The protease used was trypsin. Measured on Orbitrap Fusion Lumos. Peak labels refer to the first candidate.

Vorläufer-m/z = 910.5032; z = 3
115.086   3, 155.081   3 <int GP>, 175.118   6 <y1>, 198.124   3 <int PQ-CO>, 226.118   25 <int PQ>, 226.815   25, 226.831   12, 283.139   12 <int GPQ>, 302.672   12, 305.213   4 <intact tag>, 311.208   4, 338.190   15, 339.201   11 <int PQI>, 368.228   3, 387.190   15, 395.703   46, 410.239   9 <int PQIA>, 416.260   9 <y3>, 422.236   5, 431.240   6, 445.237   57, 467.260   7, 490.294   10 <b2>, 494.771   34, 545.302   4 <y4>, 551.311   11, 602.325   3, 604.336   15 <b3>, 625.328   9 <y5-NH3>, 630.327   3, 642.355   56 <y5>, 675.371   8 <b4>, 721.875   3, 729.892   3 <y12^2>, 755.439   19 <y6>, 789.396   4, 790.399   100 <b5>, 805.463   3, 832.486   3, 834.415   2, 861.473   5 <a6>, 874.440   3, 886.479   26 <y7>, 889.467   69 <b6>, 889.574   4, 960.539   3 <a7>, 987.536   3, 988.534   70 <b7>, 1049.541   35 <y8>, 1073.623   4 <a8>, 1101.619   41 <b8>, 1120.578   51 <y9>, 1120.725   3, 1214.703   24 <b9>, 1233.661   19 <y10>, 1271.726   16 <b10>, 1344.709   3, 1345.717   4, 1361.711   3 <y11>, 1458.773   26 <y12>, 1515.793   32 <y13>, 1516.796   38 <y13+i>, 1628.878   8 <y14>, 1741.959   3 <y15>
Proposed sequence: (+304.21)-GQNADVVLLGPQIAYMLPEIQR 99%
Mods: a TMTpro tag on the N-terminus | Elemental formula: C116[13C]7H202N30[15N]2O35S | Theoretical neutral mass: 2728.4907 Da | Mass error: -1.1 ppm | Explained intensity: 72% | Bonds covered: 19 of 21 | Precursor neutral mass: 2728.488 Da